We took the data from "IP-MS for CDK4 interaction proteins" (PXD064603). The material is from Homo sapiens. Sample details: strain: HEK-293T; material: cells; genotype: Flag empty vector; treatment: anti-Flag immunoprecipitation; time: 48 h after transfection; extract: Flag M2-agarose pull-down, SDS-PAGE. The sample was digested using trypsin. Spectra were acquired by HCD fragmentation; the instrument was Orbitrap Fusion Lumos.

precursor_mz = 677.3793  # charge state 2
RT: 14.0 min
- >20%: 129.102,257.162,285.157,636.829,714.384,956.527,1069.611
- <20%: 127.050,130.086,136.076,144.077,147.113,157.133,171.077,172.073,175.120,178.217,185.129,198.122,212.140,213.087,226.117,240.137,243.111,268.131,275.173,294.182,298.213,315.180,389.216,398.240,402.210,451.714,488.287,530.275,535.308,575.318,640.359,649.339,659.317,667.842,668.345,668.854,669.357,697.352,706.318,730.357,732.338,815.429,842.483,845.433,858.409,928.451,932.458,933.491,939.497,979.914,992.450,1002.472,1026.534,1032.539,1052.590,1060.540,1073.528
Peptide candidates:
#1 [Carbamidomethyl]-NILNKPEVNQK: 85%
Theoretical neutral mass: 1352.7412 Da
Mass error: +2.1 ppm
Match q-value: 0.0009
From protein: Kinesin-like protein KIF11 (KIF11, P52732)
Protein positions: 358-368
Residues whose order the peaks leave open: P6-E7
Fragment assignments:
y(1)-18 129.102
y(1)-17 130.086
a(1) 144.077
y(1) 147.113
b(1) 172.073
int(NQ) 243.111
a(2) 257.162
b(2)-17 268.131
y(2) 275.173
b(2) 285.157
y(3) 389.216
b(3) 398.240
y(4) 488.287
y(9)^2+ 535.308
y(6)-17 697.352
y(6) 714.384
y(7) 842.483
y(8)-17 939.497
y(8) 956.527
y(9)-17 1052.590
y(9) 1069.611